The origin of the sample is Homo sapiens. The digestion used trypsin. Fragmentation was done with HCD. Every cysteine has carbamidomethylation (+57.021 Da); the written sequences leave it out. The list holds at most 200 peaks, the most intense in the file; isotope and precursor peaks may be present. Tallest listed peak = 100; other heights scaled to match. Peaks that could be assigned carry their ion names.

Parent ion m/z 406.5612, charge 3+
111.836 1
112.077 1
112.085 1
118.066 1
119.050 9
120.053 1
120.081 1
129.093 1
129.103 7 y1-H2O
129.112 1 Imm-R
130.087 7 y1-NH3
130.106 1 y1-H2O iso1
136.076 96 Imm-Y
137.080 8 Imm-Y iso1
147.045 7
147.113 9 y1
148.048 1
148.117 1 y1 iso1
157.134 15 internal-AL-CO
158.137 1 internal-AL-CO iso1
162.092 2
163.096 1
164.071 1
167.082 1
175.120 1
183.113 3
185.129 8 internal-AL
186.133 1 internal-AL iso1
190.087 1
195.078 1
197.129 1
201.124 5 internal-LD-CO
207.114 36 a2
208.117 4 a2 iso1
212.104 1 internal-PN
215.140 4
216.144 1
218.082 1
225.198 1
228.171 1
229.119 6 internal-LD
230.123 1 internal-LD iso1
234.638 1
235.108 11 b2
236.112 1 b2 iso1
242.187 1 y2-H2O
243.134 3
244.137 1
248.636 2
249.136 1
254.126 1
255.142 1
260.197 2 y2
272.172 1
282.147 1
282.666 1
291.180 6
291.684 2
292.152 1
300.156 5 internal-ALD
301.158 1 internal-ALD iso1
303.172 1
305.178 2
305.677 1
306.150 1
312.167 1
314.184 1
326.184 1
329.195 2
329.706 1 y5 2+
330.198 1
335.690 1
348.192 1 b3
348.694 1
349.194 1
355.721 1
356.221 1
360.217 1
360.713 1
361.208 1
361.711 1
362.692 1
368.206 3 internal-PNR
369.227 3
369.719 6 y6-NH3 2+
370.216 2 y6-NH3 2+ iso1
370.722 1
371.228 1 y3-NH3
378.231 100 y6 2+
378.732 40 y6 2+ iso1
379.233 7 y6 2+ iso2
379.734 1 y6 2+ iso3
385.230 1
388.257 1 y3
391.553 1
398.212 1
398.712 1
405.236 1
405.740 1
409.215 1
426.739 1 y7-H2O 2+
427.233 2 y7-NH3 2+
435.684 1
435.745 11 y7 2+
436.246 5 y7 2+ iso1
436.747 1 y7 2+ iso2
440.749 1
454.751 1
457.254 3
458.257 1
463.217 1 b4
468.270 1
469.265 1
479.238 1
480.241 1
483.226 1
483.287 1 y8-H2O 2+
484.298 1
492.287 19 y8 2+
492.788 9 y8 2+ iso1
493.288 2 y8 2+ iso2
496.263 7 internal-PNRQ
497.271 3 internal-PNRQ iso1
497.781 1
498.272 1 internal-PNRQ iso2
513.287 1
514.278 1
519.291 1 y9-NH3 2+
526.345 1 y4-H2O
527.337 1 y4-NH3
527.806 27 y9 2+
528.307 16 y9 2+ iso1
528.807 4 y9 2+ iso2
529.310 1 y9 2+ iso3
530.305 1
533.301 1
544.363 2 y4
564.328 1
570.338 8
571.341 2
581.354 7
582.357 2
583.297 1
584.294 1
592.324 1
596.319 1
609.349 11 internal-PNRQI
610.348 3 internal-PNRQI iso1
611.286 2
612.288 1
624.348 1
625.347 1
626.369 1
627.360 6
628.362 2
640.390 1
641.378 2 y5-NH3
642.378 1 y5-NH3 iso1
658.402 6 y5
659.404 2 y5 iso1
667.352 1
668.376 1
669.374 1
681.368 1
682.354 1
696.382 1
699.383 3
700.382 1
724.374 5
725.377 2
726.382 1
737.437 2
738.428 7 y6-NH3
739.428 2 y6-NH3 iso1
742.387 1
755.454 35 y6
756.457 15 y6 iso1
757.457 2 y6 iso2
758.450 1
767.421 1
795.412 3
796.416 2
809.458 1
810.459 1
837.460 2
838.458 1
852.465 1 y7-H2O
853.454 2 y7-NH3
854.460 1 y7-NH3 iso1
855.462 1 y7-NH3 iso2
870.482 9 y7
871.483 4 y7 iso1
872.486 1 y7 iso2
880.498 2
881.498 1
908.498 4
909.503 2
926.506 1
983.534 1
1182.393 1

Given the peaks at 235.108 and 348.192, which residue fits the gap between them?
The difference is 113.084, which corresponds to leucine or isoleucine (L/I), residue mass 113.084.

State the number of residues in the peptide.
Residue count: 10.

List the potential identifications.
YALDPNRQIK [99%]

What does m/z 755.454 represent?
At m/z 755.454: y6, corresponding to the last 6 residues (PNRQIK), charge 1+.